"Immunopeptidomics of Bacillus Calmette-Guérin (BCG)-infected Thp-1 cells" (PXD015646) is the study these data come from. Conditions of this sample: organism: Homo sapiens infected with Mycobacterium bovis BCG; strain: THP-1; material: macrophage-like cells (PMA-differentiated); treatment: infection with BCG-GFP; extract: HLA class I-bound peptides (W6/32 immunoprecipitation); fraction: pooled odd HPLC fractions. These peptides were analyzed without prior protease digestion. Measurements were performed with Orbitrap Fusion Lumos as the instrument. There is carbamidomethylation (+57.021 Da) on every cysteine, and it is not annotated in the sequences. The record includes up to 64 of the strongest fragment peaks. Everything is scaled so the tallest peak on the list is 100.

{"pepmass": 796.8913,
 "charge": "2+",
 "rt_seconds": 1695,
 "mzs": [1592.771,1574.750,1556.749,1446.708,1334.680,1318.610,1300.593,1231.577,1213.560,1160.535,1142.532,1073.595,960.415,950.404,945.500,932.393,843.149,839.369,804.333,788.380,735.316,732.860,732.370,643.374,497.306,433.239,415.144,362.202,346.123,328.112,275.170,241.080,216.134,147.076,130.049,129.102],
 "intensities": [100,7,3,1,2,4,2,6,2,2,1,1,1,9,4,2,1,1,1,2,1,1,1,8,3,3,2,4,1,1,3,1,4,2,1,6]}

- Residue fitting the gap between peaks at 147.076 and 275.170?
  The interval measures 128.094 and matches lysine (K), residue mass 128.095.

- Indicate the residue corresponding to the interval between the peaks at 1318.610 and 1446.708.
  The distance between the peaks is 128.098, which fits the residue mass of lysine (K), 128.095.

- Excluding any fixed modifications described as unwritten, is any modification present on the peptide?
  Yes, specifically acetylation on the N-terminus.

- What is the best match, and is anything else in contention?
  1. [+42.0106]-SESSSKSSQPLASKQ | secure

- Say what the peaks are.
  parent: 1592.771
b9: 950.404
y6: 643.374
b12: 1231.577
y9: 945.500
y3: 362.202
b13: 1318.610
y2: 275.170
y4: 433.239
PLASK internal: 497.306
y13: 1334.680
b11: 1160.535
b4-H2O: 415.144
y1: 147.076
b9-H2O: 932.393
b13-H2O: 1300.593
b12-H2O: 1213.560
parent-NH3^2: 788.380
b2-H2O: 241.080
b7: 735.316
b14: 1446.708
y10: 1073.595
b11-H2O: 1142.532
y14^2: 732.370
b3-H2O: 328.112
b1: 130.049
b3: 346.123
b8-H2O: 804.333

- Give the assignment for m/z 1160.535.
  What appears at m/z 1160.535 is b11, namely the first 11 residues (SESSSKSSQPL), charge 1+.

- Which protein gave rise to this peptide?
  High mobility group protein HMG-I/HMG-Y (HMGA1, P17096, Homo sapiens), residues 2 to 16.